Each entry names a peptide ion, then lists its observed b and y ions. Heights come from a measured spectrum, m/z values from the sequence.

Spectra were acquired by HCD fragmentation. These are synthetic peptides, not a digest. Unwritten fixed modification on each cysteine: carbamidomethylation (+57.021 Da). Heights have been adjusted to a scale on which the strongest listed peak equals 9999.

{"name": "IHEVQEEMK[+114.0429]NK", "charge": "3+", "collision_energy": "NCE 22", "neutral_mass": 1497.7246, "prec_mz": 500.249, "peaks": [[147.1128, 1300, "y1"], [251.1503, 2199, "b2"], [252.1505, 900, "y3++"], [261.1557, 3200, "y2"], [304.1635, 2700, "b5++"], [317.6707, 1899, "y4++"], [368.6848, 2800, "b6++"], [380.1928, 3200, "b3"], [433.2061, 3300, "b7++"], [446.7133, 1000, "y6++"], [479.2613, 3798, "b4"], [498.7264, 800, "b8++"], [503.2936, 7597, "y3"], [560.2768, 800, "y8++"], [607.3198, 5497, "b5"], [619.7953, 1700, "b9++"], [624.7981, 2500, "y9++"], [634.3341, 9999, "y4"], [676.8168, 600, "b10++"], [693.3275, 4799, "y10++"], [736.3624, 6201, "b6"], [763.3767, 5200, "y5"], [865.4050, 5497, "b7"], [892.4193, 3899, "y6"], [996.4455, 800, "b8"]]}

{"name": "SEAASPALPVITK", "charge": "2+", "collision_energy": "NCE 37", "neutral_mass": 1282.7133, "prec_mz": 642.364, "peaks": [[147.1128, 500, "y1"], [217.0819, 9999, "b2"], [248.1605, 1600, "y2"], [288.1190, 7001, "b3"], [359.1561, 900, "b4"], [361.2445, 1700, "y3"], [419.7735, 1600, "y8++"], [446.1881, 400, "b5"], [460.3130, 200, "y4"], [463.2895, 100, "y9++"], [557.3657, 8900, "y5"], [670.4498, 1500, "y6"], [741.4869, 1000, "y7"], [838.5397, 4499, "y8"], [925.5717, 1500, "y9"], [996.6088, 600, "y10"], [1067.6459, 500, "y11"]]}

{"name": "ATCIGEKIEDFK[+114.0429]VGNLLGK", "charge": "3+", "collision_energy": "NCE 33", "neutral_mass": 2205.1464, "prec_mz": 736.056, "peaks": [[147.1128, 3100, "y1"], [173.0921, 3798, "b2"], [204.1343, 7797, "y2"], [317.2183, 4299, "y3"], [333.1227, 3899, "b3"], [430.3024, 1700, "y4"], [446.2068, 700, "b4"], [471.7902, 1100, "y8++"], [544.3453, 1300, "y5"], [545.3244, 900, "y9++"], [601.3668, 9999, "y6"], [700.4352, 9999, "y7"], [760.3658, 1100, "b7"], [787.9487, 1400, "y13++"], [852.4700, 800, "y14++"], [873.4499, 1600, "b8"], [880.9807, 5497, "y15++"], [937.5227, 2700, "y16++"], [942.5731, 2300, "y8"], [1002.4924, 1200, "b9"], [1017.5381, 2700, "y17++"], [1030.5277, 800, "b18++"], [1089.6415, 1600, "y9"], [1117.5194, 1899, "b10"], [1204.6685, 1800, "y10"], [1333.7111, 1899, "y11"]]}

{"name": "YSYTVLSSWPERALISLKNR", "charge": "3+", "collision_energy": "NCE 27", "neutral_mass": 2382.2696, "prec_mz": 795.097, "peaks": [[175.1190, 137, "y1"], [251.1026, 1506, "b2"], [365.7321, 137, "y6++"], [414.1660, 274, "b3"], [515.2136, 959, "b4"], [535.8433, 137, "y9++"], [614.2820, 685, "b5"], [617.3729, 685, "y5"], [648.8909, 2054, "y11++"], [727.3661, 411, "b6"], [730.4570, 685, "y6"], [741.9306, 1506, "y12++"], [770.8752, 137, "b13++"], [785.4467, 2739, "y13++"], [814.3981, 274, "b7"], [827.4172, 137, "b14++"], [828.9626, 7260, "y14++"], [885.5047, 9999, "y15++"], [935.0389, 3835, "y16++"], [985.5627, 4245, "y17++"], [1067.0944, 2329, "y18++"], [1110.6104, 1233, "y19++"]]}

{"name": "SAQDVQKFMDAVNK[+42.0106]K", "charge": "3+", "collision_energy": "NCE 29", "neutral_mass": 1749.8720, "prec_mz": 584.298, "peaks": [[147.1128, 1200, "y1"], [159.0764, 6201, "b2"], [265.6685, 200, "y4++"], [287.1350, 1000, "b3"], [301.1870, 200, "y5++"], [317.2183, 2800, "y2"], [379.1956, 300, "b7++"], [402.1619, 1700, "b4"], [424.2207, 800, "y7++"], [431.2613, 6401, "y3"], [452.7298, 300, "b8++"], [501.2303, 1400, "b5"], [530.3297, 5400, "y4"], [561.8024, 3000, "y9++"], [575.7635, 400, "b10++"], [601.3668, 6401, "y5"], [625.8317, 1800, "y10++"], [629.2889, 900, "b6"], [675.3659, 3000, "y11++"], [716.3937, 9999, "y6"], [732.8794, 9599, "y12++"], [757.3839, 1200, "b7"], [796.9087, 5400, "y13++"], [832.4272, 400, "y14++"], [847.4342, 4099, "y7"], [904.4523, 2600, "b8"], [994.5026, 3701, "y8"], [1035.4928, 300, "b9"], [1122.5975, 1600, "y9"], [1250.6561, 200, "y10"]]}

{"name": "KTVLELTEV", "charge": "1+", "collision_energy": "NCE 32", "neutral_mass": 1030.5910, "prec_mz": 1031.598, "peaks": [[230.1499, 1600, "b2"], [247.1288, 500, "y2"], [329.2183, 2199, "b3"], [348.1765, 900, "y3"], [442.3024, 4299, "b4"], [461.2606, 400, "y4"], [571.3450, 9501, "b5"], [590.3032, 300, "y5"], [684.4291, 9999, "b6"], [703.3873, 400, "y6"], [785.4767, 5698, "b7"], [914.5193, 5600, "b8"]]}

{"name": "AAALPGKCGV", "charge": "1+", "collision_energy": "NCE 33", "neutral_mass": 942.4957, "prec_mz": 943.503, "peaks": [[143.0815, 400, "b2"], [214.1186, 2500, "b3"], [327.2027, 400, "b4"], [335.1384, 900, "y3"], [424.2554, 200, "b5"], [463.2333, 1200, "y4"], [520.2548, 600, "y5"], [617.3076, 9999, "y6"], [730.3916, 800, "y7"], [769.4025, 600, "b8"], [801.4287, 200, "y8"]]}

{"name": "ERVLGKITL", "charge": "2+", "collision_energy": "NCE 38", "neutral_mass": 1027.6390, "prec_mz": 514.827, "peaks": [[132.1019, 900, "y1"], [233.1496, 4199, "y2"], [286.1510, 600, "b2"], [342.2136, 200, "b6++"], [385.2194, 300, "b3"], [398.7556, 1800, "b7++"], [449.2794, 900, "b8++"], [498.3035, 1200, "b4"], [555.3250, 2400, "b5"], [683.4199, 9999, "b6"], [796.5040, 1400, "b7"]]}

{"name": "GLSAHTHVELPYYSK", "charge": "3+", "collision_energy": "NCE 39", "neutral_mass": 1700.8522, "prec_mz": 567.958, "peaks": [[147.1128, 5600, "y1"], [171.1128, 4599, "b2"], [199.1077, 700, "y3++"], [234.1448, 9301, "y2"], [258.1448, 1200, "b3"], [329.1658, 800, "y5++"], [352.6774, 1500, "b7++"], [397.2082, 7299, "y3"], [402.2116, 1000, "b8++"], [466.2408, 800, "b5"], [466.7329, 2099, "b9++"], [523.2749, 1100, "b10++"], [560.2715, 2800, "y4"], [567.2885, 1200, "b6"], [568.2928, 1800, "y9++"], [571.8013, 300, "b11++"], [657.3243, 9999, "y5"], [687.3461, 800, "y11++"], [704.3475, 2400, "b7"], [766.3806, 700, "y13++"], [770.4083, 1800, "y6"], [803.4158, 900, "b8"], [899.4509, 1400, "y7"], [932.4584, 1100, "b9"], [998.5193, 800, "y8"], [1045.5425, 600, "b10"], [1135.5782, 1400, "y9"], [1236.6259, 300, "y10"]]}

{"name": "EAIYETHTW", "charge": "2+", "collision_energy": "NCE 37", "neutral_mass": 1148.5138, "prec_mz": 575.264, "peaks": [[201.0870, 9999, "b2"], [205.0972, 1300, "y1"], [306.1448, 2700, "y2"], [314.1711, 900, "b3"], [418.6823, 200, "y6++"], [443.2037, 4799, "y3"], [544.2514, 3200, "y4"], [673.2940, 2600, "y5"], [836.3574, 3601, "y6"], [949.4414, 400, "y7"]]}

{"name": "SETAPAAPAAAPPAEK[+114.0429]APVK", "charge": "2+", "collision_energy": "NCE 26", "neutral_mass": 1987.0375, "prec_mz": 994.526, "peaks": [[217.0819, 200, "b2"], [318.1296, 400, "b3"], [343.2340, 400, "y3"], [389.1667, 500, "b4"], [414.2711, 100, "y4"], [486.2195, 200, "b5"], [557.2566, 700, "b6"], [628.2937, 3401, "b7"], [656.4090, 300, "y5"], [680.8828, 1300, "y13++"], [716.4014, 600, "y14++"], [725.3464, 200, "b8"], [785.4516, 100, "y6"], [796.3835, 300, "b9"], [800.4463, 5800, "y16++"], [835.9648, 700, "y17++"], [867.4207, 700, "b10"], [886.4887, 300, "y18++"], [921.4733, 100, "b19++"], [938.4578, 1700, "b11"], [953.5414, 200, "y8"], [1050.5942, 6401, "y9"], [1121.6313, 1500, "y10"], [1192.6685, 800, "y11"], [1263.7056, 300, "y12"], [1360.7583, 9999, "y13"], [1431.7954, 700, "y14"], [1502.8325, 200, "y15"], [1599.8854, 1000, "y16"]]}

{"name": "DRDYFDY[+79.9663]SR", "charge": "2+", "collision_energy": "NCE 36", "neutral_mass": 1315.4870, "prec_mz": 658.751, "peaks": [[175.1190, 9999, "y1"], [262.1510, 1100, "y2"], [272.1353, 1600, "b2"], [387.1623, 2099, "b3"], [505.1806, 5800, "y3"], [550.2256, 700, "b4"], [601.2373, 7201, "y8++"], [620.2076, 2400, "y4"], [697.2940, 2400, "b5"], [767.2760, 3701, "y5"], [812.3210, 6098, "b6"], [930.3394, 3701, "y6"], [1045.3662, 2600, "y7"], [1055.3506, 1000, "b7"], [1142.3827, 300, "b8"]]}

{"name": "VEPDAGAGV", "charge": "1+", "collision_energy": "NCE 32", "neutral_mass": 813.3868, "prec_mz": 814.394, "peaks": [[175.1077, 400, "y2"], [229.1183, 1300, "b2"], [246.1448, 400, "y3"], [303.1663, 400, "y4"], [374.2034, 1300, "y5"], [489.2303, 300, "y6"], [512.2351, 500, "b5"], [569.2566, 400, "b6"], [586.2831, 9999, "y7"], [640.2937, 1100, "b7"], [697.3151, 400, "b8"], [715.3257, 200, "y8"]]}